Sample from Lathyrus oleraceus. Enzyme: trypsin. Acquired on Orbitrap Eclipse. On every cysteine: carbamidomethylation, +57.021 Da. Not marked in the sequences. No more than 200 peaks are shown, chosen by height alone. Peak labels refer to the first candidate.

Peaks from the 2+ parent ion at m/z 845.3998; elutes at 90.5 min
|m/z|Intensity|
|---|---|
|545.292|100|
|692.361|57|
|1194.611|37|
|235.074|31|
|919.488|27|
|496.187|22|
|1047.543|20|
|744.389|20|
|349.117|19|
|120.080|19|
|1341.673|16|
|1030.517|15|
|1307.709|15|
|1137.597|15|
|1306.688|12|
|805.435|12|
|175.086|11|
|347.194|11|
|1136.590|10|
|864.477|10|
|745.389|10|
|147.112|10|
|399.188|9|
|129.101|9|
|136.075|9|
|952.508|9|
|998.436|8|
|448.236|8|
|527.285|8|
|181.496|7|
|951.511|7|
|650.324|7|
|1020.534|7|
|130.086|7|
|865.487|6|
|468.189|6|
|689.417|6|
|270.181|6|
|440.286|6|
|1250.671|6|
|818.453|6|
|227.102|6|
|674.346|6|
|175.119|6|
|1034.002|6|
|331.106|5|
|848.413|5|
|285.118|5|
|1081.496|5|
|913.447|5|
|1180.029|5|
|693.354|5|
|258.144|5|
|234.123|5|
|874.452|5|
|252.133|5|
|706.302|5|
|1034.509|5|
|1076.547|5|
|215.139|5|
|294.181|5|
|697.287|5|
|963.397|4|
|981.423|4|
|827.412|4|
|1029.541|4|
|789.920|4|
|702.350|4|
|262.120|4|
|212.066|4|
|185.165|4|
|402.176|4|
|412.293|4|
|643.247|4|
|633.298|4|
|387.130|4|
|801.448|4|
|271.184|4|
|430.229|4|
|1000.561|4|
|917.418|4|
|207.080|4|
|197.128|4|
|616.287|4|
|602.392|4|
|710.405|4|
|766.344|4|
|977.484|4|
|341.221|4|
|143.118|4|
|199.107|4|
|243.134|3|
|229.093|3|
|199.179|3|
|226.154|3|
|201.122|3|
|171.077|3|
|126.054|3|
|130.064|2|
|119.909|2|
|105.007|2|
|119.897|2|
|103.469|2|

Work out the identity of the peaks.
120.080 (imm(F)), 129.101 (y_1-H2O), 130.086 (y_1-NH3), 147.112 (y_1), 171.077 (b_2-CH4SO), 199.107 (internal PT), 207.080 (a_2), 234.123 (internal NF-CO), 235.074 (b_2), 258.144 (y_2-H2O), 262.120 (internal NF), 285.118 (b_3-CH4SO), 331.106 (b_3-H2O), 347.194 (y_3), 349.117 (b_3), 399.188 (internal PTAE), 430.229 (y_4-H2O), 448.236 (y_4), 468.189 (a_4), 496.187 (b_4), 527.285 (y_5-H2O), 545.292 (y_5), 643.247 (b_5), 674.346 (y_6-H2O), 692.361 (y_6), 805.435 (y_7), 919.488 (y_8), 981.423 (b_8-NH3), 998.436 (b_8), 1029.541 (y_9-H2O), 1030.517 (y_9-NH3), 1047.543 (y_9), 1194.611 (y_10), 1341.673 (y_11)

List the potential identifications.
M(ox)SNFFQNIFPTAEK
Confidence: 99%
Also possible: nothing close

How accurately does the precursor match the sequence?
The error is -1.1 ppm, given a calculated m/z of 845.4007.

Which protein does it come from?
Uncharacterized protein (KIW84_073526, A0A9D4ZVQ1, Pisum sativum), residues 254 to 267.

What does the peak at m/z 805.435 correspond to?
Peak m/z 805.435 -> y_7: the last 7 residues (IFPTAEK), charge 1+.

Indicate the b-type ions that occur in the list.
b2, b3, b4, b5 and b8.